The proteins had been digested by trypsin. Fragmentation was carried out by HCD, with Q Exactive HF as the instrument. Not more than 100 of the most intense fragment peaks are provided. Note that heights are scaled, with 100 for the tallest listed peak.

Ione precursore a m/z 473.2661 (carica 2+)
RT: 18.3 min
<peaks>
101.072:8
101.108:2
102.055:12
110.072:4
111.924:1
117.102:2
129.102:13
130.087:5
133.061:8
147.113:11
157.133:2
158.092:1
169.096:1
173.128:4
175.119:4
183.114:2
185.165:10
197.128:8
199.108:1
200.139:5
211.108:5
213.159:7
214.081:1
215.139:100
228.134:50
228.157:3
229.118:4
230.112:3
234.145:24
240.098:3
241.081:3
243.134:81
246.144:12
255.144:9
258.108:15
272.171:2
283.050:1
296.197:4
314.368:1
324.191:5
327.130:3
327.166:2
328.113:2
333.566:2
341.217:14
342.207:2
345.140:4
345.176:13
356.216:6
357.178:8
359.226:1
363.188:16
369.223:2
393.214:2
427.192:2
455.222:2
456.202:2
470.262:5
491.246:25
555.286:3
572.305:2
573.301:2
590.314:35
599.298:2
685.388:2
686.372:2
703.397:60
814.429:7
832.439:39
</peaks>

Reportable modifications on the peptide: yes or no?
Modifications to report: none.

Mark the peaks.
m/z 147.113: y1
m/z 234.145: y2
m/z 363.188: y3
m/z 491.246: y4
m/z 590.314: y5
m/z 703.397: y6
m/z 832.439: y7
m/z 243.134: b2
m/z 356.216: b3
m/z 129.102: y1-18
m/z 130.087: y1-17
m/z 345.176: y3-18
m/z 572.305: y5-18
m/z 685.388: y6-18
m/z 686.372: y6-17
m/z 814.429: y7-18
m/z 215.139: a2
m/z 185.165: IV-28 internal
m/z 200.139: VQ-28 internal
m/z 213.159: IV internal
m/z 228.134: VQ internal
m/z 230.112: QE-28 internal
m/z 240.098: QE-18 internal
m/z 258.108: QE internal
m/z 327.130: QES-18 internal
m/z 341.217: IVQ internal
m/z 345.140: QES internal
m/z 357.178: VQE internal
m/z 470.262: EIVQ internal
m/z 101.072: immonium Q
m/z 101.108: immonium K
m/z 102.055: immonium E

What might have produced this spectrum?
1) IEIVQESK - near certain

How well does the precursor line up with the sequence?
Against the calculated m/z of 473.2662, the error is -0.2 ppm.

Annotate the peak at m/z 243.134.
The peak at m/z 243.134 is b2: the first 2 residues (IE), charge 1+.